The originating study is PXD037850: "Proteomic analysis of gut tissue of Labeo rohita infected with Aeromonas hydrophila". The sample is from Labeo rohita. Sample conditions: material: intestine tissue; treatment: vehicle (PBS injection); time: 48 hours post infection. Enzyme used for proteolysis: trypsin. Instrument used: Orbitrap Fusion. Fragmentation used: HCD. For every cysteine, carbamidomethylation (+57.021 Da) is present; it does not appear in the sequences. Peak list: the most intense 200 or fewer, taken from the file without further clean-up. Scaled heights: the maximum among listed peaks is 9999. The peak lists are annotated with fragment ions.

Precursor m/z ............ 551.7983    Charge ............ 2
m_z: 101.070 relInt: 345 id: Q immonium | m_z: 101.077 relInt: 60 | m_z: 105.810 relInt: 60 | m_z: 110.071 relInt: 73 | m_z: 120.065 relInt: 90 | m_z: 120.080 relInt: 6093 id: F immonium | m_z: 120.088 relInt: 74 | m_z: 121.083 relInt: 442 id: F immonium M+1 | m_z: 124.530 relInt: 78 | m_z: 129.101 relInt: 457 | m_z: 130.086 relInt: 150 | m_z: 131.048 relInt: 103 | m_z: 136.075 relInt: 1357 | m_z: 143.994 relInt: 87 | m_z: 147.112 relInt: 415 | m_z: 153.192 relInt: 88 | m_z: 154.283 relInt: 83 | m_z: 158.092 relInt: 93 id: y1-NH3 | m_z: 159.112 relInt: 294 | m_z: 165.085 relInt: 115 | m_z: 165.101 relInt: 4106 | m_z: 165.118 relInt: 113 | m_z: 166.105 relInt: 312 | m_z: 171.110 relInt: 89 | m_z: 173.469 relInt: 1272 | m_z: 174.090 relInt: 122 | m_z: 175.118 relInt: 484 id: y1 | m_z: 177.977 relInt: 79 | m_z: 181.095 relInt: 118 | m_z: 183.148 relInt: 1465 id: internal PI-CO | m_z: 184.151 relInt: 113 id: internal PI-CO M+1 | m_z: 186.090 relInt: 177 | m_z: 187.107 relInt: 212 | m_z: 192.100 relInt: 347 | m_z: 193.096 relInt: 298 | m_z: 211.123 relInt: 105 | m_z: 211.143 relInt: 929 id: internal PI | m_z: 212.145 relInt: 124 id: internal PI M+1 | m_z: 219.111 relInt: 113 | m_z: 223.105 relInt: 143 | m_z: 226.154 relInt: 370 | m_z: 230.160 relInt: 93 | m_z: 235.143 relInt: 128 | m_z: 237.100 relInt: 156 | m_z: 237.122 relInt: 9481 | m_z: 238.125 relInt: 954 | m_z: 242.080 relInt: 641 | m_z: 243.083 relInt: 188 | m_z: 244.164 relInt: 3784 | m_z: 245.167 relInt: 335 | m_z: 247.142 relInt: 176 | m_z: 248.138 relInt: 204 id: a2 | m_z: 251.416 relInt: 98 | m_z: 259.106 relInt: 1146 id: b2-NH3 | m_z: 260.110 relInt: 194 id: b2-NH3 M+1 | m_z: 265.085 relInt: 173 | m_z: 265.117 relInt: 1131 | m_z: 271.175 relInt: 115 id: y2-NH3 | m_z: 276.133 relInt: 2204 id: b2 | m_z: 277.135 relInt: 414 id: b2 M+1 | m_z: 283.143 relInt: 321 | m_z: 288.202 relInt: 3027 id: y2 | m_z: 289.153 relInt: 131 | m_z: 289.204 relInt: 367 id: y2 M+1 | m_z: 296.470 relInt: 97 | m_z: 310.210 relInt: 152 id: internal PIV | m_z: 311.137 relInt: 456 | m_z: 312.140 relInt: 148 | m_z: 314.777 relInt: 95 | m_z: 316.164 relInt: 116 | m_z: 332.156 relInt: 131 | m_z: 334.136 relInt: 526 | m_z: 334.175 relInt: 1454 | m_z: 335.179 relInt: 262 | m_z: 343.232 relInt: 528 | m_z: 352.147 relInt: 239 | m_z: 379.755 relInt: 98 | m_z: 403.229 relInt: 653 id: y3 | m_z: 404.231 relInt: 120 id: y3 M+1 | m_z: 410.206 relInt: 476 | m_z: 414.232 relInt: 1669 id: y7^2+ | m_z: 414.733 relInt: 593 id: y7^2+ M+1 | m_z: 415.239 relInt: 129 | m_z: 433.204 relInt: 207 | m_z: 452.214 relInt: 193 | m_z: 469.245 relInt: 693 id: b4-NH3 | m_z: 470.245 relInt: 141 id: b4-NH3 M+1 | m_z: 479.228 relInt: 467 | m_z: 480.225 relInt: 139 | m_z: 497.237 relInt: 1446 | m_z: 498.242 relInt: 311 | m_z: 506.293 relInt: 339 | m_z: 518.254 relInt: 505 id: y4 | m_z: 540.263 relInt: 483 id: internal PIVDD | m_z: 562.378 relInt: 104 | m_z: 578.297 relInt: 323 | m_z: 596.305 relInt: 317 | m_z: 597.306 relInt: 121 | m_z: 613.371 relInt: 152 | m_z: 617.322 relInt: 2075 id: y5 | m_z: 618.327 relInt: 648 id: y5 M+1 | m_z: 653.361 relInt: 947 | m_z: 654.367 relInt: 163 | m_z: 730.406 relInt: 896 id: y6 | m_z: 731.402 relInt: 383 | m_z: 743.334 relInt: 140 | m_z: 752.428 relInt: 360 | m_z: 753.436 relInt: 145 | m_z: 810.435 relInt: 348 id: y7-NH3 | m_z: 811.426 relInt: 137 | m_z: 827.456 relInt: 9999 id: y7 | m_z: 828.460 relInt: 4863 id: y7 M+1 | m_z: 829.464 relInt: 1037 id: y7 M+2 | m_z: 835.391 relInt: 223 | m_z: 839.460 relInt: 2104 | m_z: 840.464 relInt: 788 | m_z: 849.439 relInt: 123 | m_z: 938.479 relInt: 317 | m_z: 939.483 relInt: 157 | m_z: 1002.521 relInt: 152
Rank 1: FQPIVDDLR, confident, 99%
Elemental formula: C50H79N13O15 | Mass error: +0.2 ppm | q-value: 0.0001